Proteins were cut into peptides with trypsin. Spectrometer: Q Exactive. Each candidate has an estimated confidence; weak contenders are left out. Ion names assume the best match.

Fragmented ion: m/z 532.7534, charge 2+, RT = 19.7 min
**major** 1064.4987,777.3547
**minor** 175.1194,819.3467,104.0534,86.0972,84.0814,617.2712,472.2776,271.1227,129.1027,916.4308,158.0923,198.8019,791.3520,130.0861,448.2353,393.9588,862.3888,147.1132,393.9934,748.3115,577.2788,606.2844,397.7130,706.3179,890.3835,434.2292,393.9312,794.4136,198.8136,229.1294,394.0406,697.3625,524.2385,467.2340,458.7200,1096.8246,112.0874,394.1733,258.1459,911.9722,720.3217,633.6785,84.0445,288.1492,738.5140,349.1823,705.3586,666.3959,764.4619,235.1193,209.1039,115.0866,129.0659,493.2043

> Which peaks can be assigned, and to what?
[(84.04, "imm. E-H2O"), (104.05, "imm. M"), (112.09, "imm. R-NH3"), (158.09, "y1-NH3"), (175.12, "y1"), (229.13, "y2-NH3"), (271.12, "b2-NH3"), (288.15, "b2"), (448.24, "y4"), (458.72, "y8-NH3 2+"), (467.23, "y8 2+"), (524.24, "precursor-NH3 2+"), (577.28, "y5"), (617.27, "b5"), (706.32, "y6"), (720.32, "a6"), (748.31, "b6"), (777.35, "y7"), (791.35, "a7"), (819.35, "b7"), (862.39, "a8"), (890.38, "b8"), (916.43, "y8-NH3"), (1064.50, "precursor")]

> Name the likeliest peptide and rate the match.
MRAEEMAAR [0.99]

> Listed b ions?
b2, b5, b6, b7 and b8.

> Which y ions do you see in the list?
y1, y4, y5, y6, y7 and y8.